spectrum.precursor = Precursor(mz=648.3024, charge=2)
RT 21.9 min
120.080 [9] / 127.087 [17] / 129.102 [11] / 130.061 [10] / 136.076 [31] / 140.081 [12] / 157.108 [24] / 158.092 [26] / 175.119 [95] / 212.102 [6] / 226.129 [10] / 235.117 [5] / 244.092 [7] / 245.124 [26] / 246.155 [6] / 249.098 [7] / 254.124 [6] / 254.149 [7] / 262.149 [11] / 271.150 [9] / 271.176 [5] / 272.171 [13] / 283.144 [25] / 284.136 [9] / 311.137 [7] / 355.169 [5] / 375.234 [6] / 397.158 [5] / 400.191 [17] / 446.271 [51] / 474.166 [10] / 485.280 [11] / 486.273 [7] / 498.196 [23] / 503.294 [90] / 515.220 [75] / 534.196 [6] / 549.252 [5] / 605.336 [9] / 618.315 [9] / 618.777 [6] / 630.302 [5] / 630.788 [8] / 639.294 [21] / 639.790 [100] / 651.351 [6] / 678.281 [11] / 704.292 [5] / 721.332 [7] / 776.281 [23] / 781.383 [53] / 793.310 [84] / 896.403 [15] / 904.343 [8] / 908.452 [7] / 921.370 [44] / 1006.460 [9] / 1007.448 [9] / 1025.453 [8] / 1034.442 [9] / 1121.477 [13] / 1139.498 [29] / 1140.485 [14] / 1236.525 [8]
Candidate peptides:
#1 RNEDYDQISR (secure, 99%)
Modifications: none | Formula: C52H82N18O21 | Theoretical neutral mass: 1294.5902 Da | Precursor error: +0.0 ppm | Matched intensity: 74% | Bond coverage: 9 of 9 | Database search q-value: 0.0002 | Protein's organism: Salpingoeca rosetta | Precursor neutral mass: 1294.590 Da | Order not fixed by the main ion series: none
Peak labels:
175.12: y(1)
262.15: y(2)
375.23: y(3)
503.29: y(4)
618.32: y(5)
781.38: y(6)
896.40: y(7)
1025.45: y(8)
1139.50: y(9)
271.15: b(2)
400.19: b(3)
515.22: b(4)
678.28: b(5)
793.31: b(6)
397.16: b(6)^2
921.37: b(7)
1034.44: b(8)
1121.48: b(9)
157.11: y(1)-18
158.09: y(1)-17
245.12: y(2)-17
485.28: y(4)-18
486.27: y(4)-17
1007.45: y(8)-18
254.12: b(2)-17
498.20: b(4)-17
776.28: b(6)-17
904.34: b(7)-17
1006.46: a(8)
639.29: precursor-18^2
639.79: precursor-17^2
244.09: int(NE)
136.08: Imm-Y

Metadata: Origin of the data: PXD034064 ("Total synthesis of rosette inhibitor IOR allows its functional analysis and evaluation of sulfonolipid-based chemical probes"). Proteolysis: trypsin.